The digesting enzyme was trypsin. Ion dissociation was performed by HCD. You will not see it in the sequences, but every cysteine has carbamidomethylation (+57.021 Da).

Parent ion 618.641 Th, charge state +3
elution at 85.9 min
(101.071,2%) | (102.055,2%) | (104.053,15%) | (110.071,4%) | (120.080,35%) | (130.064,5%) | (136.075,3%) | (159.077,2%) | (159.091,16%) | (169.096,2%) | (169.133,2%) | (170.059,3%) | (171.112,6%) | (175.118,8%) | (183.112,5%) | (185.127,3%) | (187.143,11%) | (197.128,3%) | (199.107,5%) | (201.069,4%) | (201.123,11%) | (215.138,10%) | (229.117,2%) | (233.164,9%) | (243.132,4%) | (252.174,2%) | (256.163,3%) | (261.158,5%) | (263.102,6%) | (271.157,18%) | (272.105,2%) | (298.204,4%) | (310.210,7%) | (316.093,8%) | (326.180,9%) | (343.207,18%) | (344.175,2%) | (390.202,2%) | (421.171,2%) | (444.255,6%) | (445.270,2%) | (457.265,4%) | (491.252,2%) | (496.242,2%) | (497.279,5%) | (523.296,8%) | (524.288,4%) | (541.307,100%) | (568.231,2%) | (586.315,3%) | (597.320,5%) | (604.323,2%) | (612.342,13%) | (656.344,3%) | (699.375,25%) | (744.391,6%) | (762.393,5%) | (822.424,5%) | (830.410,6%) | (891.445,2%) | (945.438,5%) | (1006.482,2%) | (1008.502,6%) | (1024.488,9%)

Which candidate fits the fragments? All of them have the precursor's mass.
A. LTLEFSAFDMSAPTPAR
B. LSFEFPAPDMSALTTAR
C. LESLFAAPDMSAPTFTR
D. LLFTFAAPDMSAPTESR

A: LTLEFSAFDMSAPTPAR. The matched b and y ions number 14 for A, 2 for B, 4 for C and 1 for D.

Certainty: almost certain, 99%
Fragment matches:
| m/z | ion |
|---|---|
| 102.055 | imm. E |
| 104.053 | imm. M |
| 120.080 | imm. F |
| 159.077 | int. SA |
| 169.096 | int. AP |
| 171.112 | int. PT-CO |
| 175.118 | y1 |
| 187.143 | a2 |
| 197.128 | b2-H2O |
| 199.107 | int. PT |
| 215.138 | b2 |
| 243.132 | int. LE |
| 263.102 | int. FD |
| 271.157 | y5(2+) |
| 310.210 | b3-H2O |
| 326.180 | y3-NH3 |
| 343.207 | y3 |
| 390.202 | int. LEF |
| 421.171 | int. SAFD |
| 444.255 | y4 |
| 457.265 | b4 |
| 523.296 | y5-H2O |
| 541.307 | y5 |
| 586.315 | b5-H2O |
| 604.323 | b5 |
| 612.342 | y6 |
| 699.375 | y7 |
| 744.391 | b7-H2O |
| 762.393 | b7 |
| 830.410 | y8 |
| 891.445 | b8-H2O |
| 945.438 | y9 |
| 1006.482 | b9-H2O |
| 1024.488 | b9 |